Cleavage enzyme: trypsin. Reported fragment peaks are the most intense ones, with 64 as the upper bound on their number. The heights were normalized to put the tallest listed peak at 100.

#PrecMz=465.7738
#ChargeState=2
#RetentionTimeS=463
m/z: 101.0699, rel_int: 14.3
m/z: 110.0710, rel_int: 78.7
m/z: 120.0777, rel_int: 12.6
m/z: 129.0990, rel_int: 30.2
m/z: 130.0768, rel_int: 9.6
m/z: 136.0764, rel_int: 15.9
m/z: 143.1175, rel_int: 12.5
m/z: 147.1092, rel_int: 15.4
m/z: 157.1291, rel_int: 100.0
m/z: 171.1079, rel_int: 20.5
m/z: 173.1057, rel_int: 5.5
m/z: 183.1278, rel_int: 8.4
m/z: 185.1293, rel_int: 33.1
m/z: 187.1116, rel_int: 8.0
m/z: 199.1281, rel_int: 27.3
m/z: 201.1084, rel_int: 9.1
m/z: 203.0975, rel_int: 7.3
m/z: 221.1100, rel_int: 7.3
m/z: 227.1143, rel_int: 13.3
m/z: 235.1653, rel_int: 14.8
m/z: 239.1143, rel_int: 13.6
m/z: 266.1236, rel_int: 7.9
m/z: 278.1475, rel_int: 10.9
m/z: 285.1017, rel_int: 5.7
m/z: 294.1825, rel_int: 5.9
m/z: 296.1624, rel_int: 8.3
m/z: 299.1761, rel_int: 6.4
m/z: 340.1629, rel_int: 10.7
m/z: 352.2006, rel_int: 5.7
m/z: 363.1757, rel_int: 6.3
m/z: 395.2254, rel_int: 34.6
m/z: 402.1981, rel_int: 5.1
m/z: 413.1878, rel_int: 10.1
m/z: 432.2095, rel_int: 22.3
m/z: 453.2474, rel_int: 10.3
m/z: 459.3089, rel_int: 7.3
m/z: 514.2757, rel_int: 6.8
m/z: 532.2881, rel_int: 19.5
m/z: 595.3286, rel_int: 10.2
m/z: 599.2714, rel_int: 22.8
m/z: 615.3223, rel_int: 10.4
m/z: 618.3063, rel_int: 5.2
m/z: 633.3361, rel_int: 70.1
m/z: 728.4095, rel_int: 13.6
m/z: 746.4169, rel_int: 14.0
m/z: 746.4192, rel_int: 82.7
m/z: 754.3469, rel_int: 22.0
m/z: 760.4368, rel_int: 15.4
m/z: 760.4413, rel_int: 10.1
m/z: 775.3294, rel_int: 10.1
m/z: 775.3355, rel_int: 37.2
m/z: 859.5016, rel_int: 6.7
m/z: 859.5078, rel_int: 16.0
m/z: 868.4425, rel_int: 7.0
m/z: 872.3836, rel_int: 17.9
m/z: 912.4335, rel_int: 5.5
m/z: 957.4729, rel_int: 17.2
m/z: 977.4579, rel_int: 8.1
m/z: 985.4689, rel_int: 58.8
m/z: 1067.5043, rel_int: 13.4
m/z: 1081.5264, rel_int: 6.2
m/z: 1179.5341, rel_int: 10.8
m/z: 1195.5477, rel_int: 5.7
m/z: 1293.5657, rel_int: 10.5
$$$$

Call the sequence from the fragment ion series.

The neutral mass is 929.533 Da for the 2+ precursor at m/z 465.7738.

y ladder from the C-terminus, baseline water + proton = 19.018:
y2 294.1825: +275.1647 = possibly F + K
y3 395.2254: +101.0429 = T
y4 532.2881: +137.0627 = H
y5 633.3361: +101.0480 = T
y6 746.4192: +113.0831 = L/I
y7 859.5016: +113.0824 = L/I
Remaining mass between the last y ion and MH+: 71.04 = A

From these steps alone: ALLTHT[275.1647]. Mass does not tell L from I, so L stands for either.

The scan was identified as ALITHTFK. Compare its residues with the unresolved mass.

FK weighs 275.163, for the gap of 275.1647.
Total: 929.533 Da calculated, 929.533 Da from the precursor.

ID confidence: secure, 99%
Peak assignments: 110.0710 = Imm-H; 185.1293 = b(2); 294.1825 = y(2); 340.1629 = internal-THT; 352.2006 = internal-ITH; 395.2254 = y(3); 453.2474 = internal-ITHT; 514.2757 = y(4)-H2O; 532.2881 = y(4); 615.3223 = y(5)-H2O; 633.3361 = y(5); 728.4095 = y(6)-H2O; 746.4192 = y(6); 859.5016 = y(7)